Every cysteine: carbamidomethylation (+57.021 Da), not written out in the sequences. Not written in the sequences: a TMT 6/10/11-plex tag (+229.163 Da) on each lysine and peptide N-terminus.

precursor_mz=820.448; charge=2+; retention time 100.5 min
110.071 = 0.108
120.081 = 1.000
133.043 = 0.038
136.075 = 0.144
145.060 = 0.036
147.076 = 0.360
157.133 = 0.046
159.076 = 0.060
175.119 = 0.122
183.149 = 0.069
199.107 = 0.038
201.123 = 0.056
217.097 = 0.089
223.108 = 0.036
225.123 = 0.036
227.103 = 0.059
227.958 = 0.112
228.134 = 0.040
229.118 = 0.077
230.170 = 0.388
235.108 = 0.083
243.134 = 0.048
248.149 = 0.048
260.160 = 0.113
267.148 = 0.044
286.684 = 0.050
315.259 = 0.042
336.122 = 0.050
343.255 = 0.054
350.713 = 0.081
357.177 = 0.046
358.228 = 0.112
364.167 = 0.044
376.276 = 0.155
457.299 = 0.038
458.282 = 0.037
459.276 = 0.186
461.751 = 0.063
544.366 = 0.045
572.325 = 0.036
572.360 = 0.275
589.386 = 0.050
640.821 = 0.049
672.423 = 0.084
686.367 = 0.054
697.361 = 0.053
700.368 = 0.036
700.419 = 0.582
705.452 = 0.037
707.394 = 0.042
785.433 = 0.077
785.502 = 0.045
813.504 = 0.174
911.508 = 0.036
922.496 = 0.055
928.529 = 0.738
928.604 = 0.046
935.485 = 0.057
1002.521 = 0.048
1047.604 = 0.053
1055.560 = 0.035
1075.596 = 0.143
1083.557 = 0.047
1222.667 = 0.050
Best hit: QTLQIDFFSALQ
Posterior probability: 99%
PTMs: only the fixed ones
Calculated mass: 1638.8820 Da
Backbone bonds with an ion: 10 of 11
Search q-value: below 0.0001
Source protein: Nucleolar complex protein 3 (Noc3, Q9VI82)
Position in protein: 811-822
Taxon: Drosophila melanogaster
Measured neutral mass: 1638.881 Da
Order not fixed by the main ion series: S9-A10
Labelled peaks:
- 120.08: imm. F
- 147.08: y1
- 159.08: int. SA
- 201.12: int. ID-CO
- 217.10: int. FS-H2O
- 229.12: int. ID
- 230.17: whole tag
- 235.11: int. FS
- 243.13: y2-NH3
- 260.16: y2
- 357.18: int. QID
- 358.23: b1
- 459.28: b2
- 544.37: a3
- 572.36: b3
- 672.42: a4
- 700.42: b4
- 785.50: a5
- 813.50: b5
- 911.51: b6-NH3
- 928.53: b6
- 1047.60: a7
- 1075.60: b7
- 1222.67: b8

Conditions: The biological source of the sample is Drosophila melanogaster. Protease: trypsin. Spectra were recorded on Orbitrap Fusion using HCD fragmentation.